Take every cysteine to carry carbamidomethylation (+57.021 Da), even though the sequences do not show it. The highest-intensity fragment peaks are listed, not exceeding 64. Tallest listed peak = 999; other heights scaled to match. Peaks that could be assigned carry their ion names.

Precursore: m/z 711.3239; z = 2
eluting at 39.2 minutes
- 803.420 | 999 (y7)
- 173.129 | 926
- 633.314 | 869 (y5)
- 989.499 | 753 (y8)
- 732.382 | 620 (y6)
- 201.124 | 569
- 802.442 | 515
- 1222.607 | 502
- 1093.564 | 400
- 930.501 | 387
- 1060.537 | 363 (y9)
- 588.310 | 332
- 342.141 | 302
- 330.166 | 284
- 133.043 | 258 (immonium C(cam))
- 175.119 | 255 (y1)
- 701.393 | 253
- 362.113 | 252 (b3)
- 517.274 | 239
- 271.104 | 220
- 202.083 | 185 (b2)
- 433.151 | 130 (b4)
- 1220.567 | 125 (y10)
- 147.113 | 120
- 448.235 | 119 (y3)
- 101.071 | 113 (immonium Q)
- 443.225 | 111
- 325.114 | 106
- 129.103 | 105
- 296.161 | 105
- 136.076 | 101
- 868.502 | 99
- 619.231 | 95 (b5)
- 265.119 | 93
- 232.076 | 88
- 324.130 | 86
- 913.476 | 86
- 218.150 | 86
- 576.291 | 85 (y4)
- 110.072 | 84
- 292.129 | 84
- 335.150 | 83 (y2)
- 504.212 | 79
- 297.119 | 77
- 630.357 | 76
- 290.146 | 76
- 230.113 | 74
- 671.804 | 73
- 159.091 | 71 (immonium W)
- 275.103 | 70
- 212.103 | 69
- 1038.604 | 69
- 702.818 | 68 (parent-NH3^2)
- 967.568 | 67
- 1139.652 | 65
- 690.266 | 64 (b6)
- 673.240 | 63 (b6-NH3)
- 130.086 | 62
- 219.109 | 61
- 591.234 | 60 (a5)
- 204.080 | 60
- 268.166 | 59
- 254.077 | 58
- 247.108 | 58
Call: SNCAWAVGQLCR
Certainty: 99%
Monoisotopic mass: 1420.6340 Da
Precursor error: -0.5 ppm
Intensity explained: 43%
Cleavages seen: 10 of 11
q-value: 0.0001
Protein: Slr1098 protein (slr1098, P72742)
Measured neutral mass: 1420.633 Da
Likely co-fragmented peptide: TVEYQTLANIDR (2+), giving b2 (201.124); y2 (290.146); b3 (330.166); y4 (517.274); y5 (588.310); y6 (701.393); y7 (802.442); y8 (930.501); y9 (1093.564); y10 (1222.607)

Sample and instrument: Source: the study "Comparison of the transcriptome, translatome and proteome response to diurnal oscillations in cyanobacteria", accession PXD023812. Sample species: Synechocystis sp. PCC 6803 substr. GT-I. Sample conditions: strain: PCC 6803 substrain GT-I; material: cells; medium: BG-11; setting: turbidostat photobioreactor, artificial day-night light regime, 7% CO2. Cleavage enzyme: trypsin. Spectra were acquired by HCD fragmentation; the instrument was Q Exactive HF.